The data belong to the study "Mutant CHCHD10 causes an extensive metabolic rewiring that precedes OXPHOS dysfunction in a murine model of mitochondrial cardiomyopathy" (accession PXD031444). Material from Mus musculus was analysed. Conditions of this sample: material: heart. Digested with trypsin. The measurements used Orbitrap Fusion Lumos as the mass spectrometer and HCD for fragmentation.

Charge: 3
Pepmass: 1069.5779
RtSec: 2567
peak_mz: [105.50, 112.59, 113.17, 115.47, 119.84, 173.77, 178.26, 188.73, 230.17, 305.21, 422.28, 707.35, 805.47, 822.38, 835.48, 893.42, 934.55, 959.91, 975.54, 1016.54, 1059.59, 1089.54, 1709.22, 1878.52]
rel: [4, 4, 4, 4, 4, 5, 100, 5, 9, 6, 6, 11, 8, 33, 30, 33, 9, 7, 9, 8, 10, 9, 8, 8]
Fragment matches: y5 = 835.48; y6 = 934.55; y9^2 = 805.47; y13^2 = 975.54; y15^2 = 1059.59; b4 = 707.35; b5 = 822.38; b6 = 893.42; b8 = 1089.54; intact tag = 305.21
Possible peptides: {"(+304.21)-ADTDDAPVPAPAGDQK(+304.21)DVPASEK(+304.21)": "90%"}
PTMs: a TMTpro tag on the N-terminus, a TMTpro tag on K16 and a TMTpro tag on K23
Precursor error: +6.1 ppm
Share of listed intensity explained: 48%
Cleavages seen: 8 of 22
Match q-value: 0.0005
Neutral mass: 3205.712 Da
Residues the ladder does not order: A1-D4, P7-V8, P9-A10, P11-D14, Q15-D17, P19-K23